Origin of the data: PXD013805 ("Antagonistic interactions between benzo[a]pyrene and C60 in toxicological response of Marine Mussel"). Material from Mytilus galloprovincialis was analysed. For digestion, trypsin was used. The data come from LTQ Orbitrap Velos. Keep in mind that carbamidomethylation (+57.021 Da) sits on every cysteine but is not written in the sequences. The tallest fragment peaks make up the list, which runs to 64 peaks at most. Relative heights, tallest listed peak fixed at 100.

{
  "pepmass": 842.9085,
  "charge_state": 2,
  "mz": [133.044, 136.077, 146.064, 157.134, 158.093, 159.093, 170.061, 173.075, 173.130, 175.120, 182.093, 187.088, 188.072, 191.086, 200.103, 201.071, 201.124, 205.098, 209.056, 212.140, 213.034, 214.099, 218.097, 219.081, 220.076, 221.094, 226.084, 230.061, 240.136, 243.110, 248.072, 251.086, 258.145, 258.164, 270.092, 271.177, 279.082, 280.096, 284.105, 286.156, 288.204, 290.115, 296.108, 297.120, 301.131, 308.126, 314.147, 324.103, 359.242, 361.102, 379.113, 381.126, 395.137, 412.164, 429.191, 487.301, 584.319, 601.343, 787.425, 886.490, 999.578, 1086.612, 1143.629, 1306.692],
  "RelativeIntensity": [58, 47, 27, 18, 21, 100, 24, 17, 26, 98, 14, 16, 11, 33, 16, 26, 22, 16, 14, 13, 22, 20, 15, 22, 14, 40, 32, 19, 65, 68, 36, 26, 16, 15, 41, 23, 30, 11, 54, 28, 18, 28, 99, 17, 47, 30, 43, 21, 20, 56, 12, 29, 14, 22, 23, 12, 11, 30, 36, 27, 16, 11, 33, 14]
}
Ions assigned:
133.044: immonium C(cam)
136.077: immonium Y
158.093: y1-NH3
159.093: immonium W
175.120: y1
191.086: a2
201.071: b2-H2O
219.081: b2
240.136: internal-GSL-H2O
258.145: internal-GSL
271.177: y2-NH3
288.204: y2
290.115: internal-YGS-H2O
308.126: internal-YGS
314.147: internal-NQA
359.242: y3
361.102: b3-H2O
379.113: b3
381.126: internal-CYG
429.191: internal-WNQ
487.301: y4
584.319: y5-NH3
601.343: y5
787.425: y6
886.490: y7
999.578: y8
1086.612: y9
1143.629: y10
1306.692: y11
Peptide call: MSCYGSLVWNQAIR
Probability: 99%
Modified residues: only the fixed ones; Formula: C73H113N21O21S2; Theoretical neutral mass: 1683.7861 Da; Matched intensity: 51%; Backbone bonds with an ion: 12 of 13; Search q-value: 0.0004; Protein: Chitinase (MGAL_10B011219, A0A8B6E560); Location: 721-734; Organism: Mytilus galloprovincialis; Precursor neutral mass: 1683.802 Da